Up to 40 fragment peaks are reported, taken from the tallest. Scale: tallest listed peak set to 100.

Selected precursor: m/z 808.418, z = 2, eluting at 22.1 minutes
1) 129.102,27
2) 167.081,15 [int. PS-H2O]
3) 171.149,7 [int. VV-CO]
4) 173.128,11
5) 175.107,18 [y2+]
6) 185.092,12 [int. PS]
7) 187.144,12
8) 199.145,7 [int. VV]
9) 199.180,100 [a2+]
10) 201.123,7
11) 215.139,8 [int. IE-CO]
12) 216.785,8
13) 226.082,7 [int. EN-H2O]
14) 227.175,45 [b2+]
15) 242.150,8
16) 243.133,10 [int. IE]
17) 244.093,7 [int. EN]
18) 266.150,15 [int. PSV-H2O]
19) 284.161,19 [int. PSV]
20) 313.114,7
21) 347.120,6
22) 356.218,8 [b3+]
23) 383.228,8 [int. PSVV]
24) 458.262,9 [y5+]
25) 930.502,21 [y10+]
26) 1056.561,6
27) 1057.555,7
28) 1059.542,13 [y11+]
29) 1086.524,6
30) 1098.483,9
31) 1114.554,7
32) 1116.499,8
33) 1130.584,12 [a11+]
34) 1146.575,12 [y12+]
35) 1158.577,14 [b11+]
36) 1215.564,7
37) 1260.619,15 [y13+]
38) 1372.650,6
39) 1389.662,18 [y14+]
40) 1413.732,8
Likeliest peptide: IIENSEGGRTTPSVVG (prob. 0.90)
Chemical formula: C67H114N20O26
Matched intensity: 72%
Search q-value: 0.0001
Precursor neutral mass: 1614.821 Da
Termini: one end was not made by the enzyme
Order not fixed by the main ion series: G7-T11, P12-V14, V15-G16

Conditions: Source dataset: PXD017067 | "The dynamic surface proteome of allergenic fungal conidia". Sample details: organism: Alternaria alternata; material: resting conidia. The enzyme used for digestion was trypsin. MS instrument: Q Exactive.